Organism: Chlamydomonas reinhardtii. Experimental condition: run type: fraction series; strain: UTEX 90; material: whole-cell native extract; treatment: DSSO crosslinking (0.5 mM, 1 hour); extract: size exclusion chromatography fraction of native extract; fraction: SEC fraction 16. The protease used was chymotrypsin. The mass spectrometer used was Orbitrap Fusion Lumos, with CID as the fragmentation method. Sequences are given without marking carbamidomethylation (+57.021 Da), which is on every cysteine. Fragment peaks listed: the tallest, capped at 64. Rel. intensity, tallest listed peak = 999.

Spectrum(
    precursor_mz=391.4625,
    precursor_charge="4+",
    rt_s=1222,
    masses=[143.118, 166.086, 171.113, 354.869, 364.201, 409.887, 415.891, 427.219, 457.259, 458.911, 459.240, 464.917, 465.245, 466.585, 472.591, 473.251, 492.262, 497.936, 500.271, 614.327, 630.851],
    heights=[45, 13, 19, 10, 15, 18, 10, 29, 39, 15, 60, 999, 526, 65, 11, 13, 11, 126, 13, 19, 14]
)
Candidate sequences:
1) AVIDRQRNHGIHF | 99%
Mass error: -1.1 ppm; Source protein: Ribulose bisphosphate carboxylase large chain (rbcL, P00877); Location: 299-311; Measured neutral mass: 1561.821 Da; Termini: one end was not made by the enzyme; Order not fixed by the main ion series: D4-H9, G10-I11
What each peak is:
464.917 → y11+++
497.936 → y12+++
466.585 → b12+++
143.118 → a2
427.219 → y10+++
171.113 → b2
364.201 → b9+++
630.851 → b11++
473.251 → y4
166.086 → y1